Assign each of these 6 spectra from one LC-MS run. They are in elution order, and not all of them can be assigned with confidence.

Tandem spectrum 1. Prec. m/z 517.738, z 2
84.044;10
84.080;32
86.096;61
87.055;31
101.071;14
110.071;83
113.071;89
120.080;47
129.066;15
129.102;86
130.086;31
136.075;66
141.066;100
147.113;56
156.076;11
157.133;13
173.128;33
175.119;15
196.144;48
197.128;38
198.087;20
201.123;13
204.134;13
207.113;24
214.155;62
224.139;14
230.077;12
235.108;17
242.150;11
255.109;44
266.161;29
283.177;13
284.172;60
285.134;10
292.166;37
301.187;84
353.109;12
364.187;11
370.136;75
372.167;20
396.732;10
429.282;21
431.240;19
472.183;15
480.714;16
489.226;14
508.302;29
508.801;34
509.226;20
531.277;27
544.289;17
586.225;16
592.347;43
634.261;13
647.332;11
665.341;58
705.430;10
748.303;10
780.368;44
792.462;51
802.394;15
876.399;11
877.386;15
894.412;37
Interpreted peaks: none
ID: no confident match
Precursor neutral mass: 1033.461 Da
A peptide near this m/z would explain some peaks: QISIYKPGK/2 at m/z 517.31, with 147.113: y1 | 204.134: y2 | 242.150: b2 | 301.187: y3 | 429.282: y4 | 592.347: y5 | 705.430: y6 | 792.462: y7

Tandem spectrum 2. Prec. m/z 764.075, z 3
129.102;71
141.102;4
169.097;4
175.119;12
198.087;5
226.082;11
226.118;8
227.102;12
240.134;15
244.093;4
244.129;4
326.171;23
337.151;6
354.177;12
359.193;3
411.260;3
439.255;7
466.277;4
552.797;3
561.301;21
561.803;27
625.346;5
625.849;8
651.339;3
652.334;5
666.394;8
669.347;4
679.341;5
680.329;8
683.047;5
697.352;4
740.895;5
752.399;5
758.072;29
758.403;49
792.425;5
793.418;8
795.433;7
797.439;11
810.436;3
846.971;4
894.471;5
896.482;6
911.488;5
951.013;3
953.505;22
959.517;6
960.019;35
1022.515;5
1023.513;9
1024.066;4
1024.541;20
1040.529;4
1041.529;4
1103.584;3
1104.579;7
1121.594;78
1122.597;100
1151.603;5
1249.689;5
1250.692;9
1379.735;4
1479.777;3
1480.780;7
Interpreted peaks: none
ID: unknown
Precursor neutral mass: 2289.203 Da

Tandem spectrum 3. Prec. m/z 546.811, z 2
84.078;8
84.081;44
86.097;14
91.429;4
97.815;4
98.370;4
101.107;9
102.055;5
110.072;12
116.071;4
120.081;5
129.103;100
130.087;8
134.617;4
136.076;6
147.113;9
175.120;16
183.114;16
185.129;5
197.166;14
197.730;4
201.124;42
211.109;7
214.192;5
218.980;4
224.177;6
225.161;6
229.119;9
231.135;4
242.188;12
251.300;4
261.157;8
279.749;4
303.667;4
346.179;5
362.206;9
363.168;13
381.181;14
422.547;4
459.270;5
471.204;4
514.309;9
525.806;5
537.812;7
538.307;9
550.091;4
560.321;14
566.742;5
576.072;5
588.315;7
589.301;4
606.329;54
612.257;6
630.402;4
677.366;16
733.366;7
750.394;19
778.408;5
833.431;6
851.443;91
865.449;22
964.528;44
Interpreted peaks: none
ID: unassigned
Precursor neutral mass: 1091.607 Da

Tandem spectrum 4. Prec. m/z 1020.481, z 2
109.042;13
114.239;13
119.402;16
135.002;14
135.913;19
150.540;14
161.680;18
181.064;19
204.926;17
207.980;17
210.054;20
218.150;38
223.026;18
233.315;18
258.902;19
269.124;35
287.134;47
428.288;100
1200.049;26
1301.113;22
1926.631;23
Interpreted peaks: none
ID: unknown
Precursor neutral mass: 2038.947 Da

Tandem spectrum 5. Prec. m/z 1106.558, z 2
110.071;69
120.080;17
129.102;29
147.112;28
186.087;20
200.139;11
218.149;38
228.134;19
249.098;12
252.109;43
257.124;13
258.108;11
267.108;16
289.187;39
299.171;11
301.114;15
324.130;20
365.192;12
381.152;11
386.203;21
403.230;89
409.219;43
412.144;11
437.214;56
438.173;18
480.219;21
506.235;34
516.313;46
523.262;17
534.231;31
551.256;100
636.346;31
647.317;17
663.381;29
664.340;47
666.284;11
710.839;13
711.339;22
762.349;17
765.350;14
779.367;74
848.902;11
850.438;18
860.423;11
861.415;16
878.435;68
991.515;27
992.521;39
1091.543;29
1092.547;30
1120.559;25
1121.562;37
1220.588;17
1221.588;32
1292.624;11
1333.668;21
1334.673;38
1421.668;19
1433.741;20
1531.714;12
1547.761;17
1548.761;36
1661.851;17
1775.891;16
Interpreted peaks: 147.112: y1 | 218.149: y2 | 289.187: y3 | 403.230: y4 | 516.313: y5 | 663.381: y6 | 1091.543: y10 | 1220.588: y11 | 1333.668: y12 | 1547.761: y14 | 437.214: b4 | 551.256: b5 | 664.340: b6 | 779.367: b7 | 878.435: b8 | 991.515: b9 | 1120.559: b10 | 710.839: b13^2+ | 129.102: y1-18 | 200.139: y2-18 | 386.203: y4-17 | 534.231: b5-17 | 647.317: b6-17 | 860.423: b8-18 | 861.415: b8-17 | 409.219: a4 | 523.262: a5 | 636.346: a6 | 850.438: a8 | 186.087: internal-NA | 228.134: internal-NI | 249.098: internal-EH-18 | 252.109: internal-HN | 257.124: internal-NAA | 258.108: internal-EQ | 267.108: internal-EH | 299.171: internal-INA | 301.114: internal-EGN | 324.130: internal-GEH | 365.192: internal-HNI | 381.152: internal-EHN | 438.173: internal-GEHN | 480.219: internal-HNID | 110.071: imm. H | 120.080: imm. F | 711.339: b13^2+ 13C | 992.521: b9 13C | 1092.547: y10 13C | 1121.562: b10 13C | 1221.588: y11 13C | 1334.673: y12 13C | 1548.761: y14 13C
ID: LGEHNIDVLEGNEQFINAAK isolated at M+1
P(correct): 90%
Monoisotopic mass: 2210.0968 Da
Backbone bonds with an ion: 14 of 19
Precursor neutral mass: 2211.101 Da (M+1 peak)

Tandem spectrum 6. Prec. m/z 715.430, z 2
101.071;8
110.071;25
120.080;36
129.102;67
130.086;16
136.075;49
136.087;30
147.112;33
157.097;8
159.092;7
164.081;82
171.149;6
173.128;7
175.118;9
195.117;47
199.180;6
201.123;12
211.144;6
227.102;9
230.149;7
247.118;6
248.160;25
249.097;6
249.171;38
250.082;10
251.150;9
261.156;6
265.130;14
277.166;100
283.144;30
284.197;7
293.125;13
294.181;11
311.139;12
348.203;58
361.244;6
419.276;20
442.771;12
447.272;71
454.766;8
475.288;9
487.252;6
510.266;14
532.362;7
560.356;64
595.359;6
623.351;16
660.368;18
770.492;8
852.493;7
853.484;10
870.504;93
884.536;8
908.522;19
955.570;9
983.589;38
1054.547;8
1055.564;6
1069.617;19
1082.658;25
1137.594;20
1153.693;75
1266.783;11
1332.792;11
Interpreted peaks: none
ID: no reliable match
Precursor neutral mass: 1428.845 Da

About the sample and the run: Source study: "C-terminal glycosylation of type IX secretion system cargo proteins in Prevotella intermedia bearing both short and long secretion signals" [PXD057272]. Sampled organism(s): Prevotella intermedia ATCC 25611 = DSM 20706. Sample details: strain: ATCC 25611; medium: brain-heart infusion and tryptic soy broth with hemin, vitamin K and cysteine; time: 24 h growth. The protein sample was treated with trypsin for digestion. Which instrument? Orbitrap Fusion Lumos.